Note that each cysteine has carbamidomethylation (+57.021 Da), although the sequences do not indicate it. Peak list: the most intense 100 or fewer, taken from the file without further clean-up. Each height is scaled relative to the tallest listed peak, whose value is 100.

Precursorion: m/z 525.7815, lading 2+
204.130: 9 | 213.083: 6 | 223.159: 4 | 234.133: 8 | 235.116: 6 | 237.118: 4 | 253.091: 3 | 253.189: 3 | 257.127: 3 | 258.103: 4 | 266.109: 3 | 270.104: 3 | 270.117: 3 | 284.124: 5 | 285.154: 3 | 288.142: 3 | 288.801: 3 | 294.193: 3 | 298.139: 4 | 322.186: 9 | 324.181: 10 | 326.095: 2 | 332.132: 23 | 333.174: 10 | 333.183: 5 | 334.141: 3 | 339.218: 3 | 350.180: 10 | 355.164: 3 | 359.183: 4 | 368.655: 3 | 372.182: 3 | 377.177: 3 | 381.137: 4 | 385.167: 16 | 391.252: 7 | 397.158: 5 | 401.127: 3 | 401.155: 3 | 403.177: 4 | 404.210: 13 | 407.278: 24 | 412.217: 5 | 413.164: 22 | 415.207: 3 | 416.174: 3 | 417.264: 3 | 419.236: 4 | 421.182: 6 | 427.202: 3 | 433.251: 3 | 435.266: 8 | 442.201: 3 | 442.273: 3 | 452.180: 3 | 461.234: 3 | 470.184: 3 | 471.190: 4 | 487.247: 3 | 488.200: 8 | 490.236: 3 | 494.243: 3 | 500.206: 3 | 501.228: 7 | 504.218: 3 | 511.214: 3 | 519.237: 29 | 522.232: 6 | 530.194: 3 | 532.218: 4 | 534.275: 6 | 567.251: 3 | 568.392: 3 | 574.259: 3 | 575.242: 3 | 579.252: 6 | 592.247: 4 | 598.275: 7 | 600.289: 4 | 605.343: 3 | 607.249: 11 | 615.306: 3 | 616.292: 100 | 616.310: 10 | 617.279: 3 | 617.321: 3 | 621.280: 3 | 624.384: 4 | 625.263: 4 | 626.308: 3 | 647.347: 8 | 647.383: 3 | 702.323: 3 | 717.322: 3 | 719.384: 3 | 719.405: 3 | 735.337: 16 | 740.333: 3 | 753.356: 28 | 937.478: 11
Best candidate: LALHPDAEGK
Certainty: firm
Elemental formula: C46H75N13O15
Precursor error: -2.0 ppm
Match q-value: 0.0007
Order not shown by the fragments: A2-L3, G9-K10
Identified fragments:
y2	204.130
internal PDA	284.124
internal ALH	322.186
b6++	324.181
y3	333.174
y7++	377.177
y4	404.210
internal PDAE	413.164
b8-H2O++	415.207
b4-H2O	417.264
internal ALHP	419.236
internal HPDA	421.182
b4	435.266
internal PDAEG	470.184
y5-H2O	501.228
y5	519.237
y6-H2O	598.275
y6	616.292
b6	647.347
y7-H2O	735.337
y7	753.356
y9	937.478

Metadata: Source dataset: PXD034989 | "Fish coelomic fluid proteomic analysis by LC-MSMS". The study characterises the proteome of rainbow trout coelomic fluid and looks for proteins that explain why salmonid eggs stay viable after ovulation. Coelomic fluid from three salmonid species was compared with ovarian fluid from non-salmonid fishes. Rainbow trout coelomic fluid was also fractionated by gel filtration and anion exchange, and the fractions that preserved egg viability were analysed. Protein cleavage by trypsin. The instrument used was timsTOF Pro.